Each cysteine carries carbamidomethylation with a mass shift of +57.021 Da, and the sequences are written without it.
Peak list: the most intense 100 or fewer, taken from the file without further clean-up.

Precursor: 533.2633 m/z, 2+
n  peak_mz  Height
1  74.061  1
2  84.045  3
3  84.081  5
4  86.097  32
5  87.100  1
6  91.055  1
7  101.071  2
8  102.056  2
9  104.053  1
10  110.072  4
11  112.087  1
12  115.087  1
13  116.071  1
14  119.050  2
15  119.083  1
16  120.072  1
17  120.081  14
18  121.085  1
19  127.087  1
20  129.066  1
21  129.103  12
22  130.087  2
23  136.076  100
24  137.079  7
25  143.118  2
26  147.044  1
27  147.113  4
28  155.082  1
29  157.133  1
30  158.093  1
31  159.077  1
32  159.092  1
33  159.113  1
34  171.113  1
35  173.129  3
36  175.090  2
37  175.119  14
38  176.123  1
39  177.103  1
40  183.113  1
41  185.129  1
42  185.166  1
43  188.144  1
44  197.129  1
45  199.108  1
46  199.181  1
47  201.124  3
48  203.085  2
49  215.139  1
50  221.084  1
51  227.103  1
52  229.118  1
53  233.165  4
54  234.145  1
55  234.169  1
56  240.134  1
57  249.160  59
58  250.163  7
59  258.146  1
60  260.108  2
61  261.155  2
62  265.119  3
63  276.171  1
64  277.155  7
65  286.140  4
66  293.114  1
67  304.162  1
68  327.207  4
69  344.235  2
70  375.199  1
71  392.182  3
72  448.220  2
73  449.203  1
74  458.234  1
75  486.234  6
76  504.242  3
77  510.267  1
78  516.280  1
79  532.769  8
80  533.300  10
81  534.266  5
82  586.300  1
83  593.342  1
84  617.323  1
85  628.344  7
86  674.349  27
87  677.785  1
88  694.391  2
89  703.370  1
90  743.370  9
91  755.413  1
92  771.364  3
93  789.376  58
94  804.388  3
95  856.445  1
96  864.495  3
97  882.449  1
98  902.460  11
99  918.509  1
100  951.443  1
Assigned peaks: immonium E-H2O at 84.045; immonium L/I at 86.097; immonium L/I 13C at 87.100; immonium E at 102.056; immonium R-NH3 at 112.087; immonium Y at 136.076; immonium Y 13C at 137.079; int(GL-CO) at 143.118; y1-NH3 at 158.093; int(GL) at 171.113; y1 at 175.119; y1 13C at 176.123; int(LD-CO) at 201.124; int(LD) at 229.118; a2 at 249.160; a2 13C at 250.163; b2 at 277.155; int(LDG) at 286.140; y2 at 304.162; y3 at 375.199; b3 at 392.182; b4 at 449.203; y4-H2O at 486.234; y4 at 504.242; y5 at 617.323; y6 at 674.349; y7-H2O at 771.364; y7 at 789.376; y8 at 902.460
Best candidate: YLDGLT(fo)AER (90%)
Mods: formylation on T6; Calculated mass: 1064.5138 Da; Precursor error: -1.7 ppm; Explained intensity: 70%; Bond coverage: 8 of 8; Protein: Keratin, type II cytoskeletal 2 epidermal (KRT2, P35908); Protein positions: 239-247; Residues the ladder does not order: none

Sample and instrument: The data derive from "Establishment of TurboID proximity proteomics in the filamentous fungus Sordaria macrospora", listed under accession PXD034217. Taxonomy: Sordaria macrospora. Conditions of this sample: material: mycelium; medium: Sordaria Westergaard's medium with 50 nM biotin and 40 mg/L arginine; time: 4 days growth; treatment: biotin boost 10 µM, 30 min; extract: biotin affinity purification (Strep-Tactin). The protein sample was treated with trypsin for digestion. Spectrometer: Q Exactive HF. Note that fragments of known charge are reported as if singly charged.